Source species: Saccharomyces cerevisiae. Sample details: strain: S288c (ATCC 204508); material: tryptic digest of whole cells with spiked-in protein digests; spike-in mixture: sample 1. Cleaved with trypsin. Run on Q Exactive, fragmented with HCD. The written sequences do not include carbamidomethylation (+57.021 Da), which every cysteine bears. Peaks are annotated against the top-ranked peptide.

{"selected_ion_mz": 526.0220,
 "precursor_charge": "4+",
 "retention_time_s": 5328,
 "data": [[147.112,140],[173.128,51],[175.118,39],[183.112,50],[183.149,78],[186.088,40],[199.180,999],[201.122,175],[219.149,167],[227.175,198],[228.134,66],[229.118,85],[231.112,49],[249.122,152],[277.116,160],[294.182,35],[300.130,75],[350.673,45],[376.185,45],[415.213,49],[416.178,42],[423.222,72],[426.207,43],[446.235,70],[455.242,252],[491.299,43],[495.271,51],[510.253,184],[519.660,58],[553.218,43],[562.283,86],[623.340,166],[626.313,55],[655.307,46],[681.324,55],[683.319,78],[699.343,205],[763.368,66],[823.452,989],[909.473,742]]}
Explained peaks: y1 at 147.11, b2 at 228.13, NGQ internal at 300.13, VEF internal at 376.19, y3 at 415.21, HFM internal at 416.18, y7^2 at 455.24, PIHF internal at 495.27, y4 at 562.28, PIHFM internal at 626.31, y5 at 699.34, PIHFMH internal at 763.37, y7 at 909.47
Potential peptides: {"INGQFGTVEFVPIHFMHK": "good, 90%"}
Elemental formula: C99H145N25O24S
Calculated monoisotopic mass: 2100.0615 Da
Precursor mass error: -1.2 ppm
Matched intensity: 31%
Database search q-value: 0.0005
Organism: Saccharomyces cerevisiae
Neutral mass: 2100.059 Da
Stretches of unproven order: I1-N2, G3-V11, P12-I13, M16-H17